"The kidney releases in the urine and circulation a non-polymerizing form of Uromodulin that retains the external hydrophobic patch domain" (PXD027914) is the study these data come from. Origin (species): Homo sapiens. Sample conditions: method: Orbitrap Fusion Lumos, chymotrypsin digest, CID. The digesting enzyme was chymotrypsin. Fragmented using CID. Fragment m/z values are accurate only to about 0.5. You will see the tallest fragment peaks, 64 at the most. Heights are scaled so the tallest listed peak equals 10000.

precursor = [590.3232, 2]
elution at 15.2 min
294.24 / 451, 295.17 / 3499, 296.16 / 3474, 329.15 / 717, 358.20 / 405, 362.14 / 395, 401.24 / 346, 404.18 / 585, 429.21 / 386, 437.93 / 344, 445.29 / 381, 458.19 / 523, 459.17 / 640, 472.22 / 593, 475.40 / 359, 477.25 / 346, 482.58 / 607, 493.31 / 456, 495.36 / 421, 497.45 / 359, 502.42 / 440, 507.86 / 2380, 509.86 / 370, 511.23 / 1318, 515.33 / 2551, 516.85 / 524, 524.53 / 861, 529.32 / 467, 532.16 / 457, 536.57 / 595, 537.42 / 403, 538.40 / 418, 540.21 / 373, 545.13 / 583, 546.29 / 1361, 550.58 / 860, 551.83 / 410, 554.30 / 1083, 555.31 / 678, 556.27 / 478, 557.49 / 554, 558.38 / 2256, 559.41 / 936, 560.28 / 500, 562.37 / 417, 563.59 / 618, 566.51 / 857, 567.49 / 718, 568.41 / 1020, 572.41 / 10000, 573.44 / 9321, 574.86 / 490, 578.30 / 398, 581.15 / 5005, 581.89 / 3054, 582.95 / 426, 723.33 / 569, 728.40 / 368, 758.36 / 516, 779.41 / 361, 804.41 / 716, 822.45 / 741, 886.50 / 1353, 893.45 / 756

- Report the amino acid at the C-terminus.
  Phenylalanine, F.

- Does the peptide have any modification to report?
  The answer is no.

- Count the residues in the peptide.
  A total of 11 residues.

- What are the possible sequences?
  SAKAAEEAKKF
Confidence in the match: confident, 99%

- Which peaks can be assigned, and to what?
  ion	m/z
p-H2O++	581.15
b10++	507.86
b6	558.38
b9	886.50
y9++	511.23
b6 iso1	559.41
y8	893.45
y7	822.45
y7-H2O	804.41
b8	758.36
y4	493.31
y2	294.24
b4	358.20
b5	429.21
b6-H2O	540.21

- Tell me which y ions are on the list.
  y2, y4, y7, y8 and y9.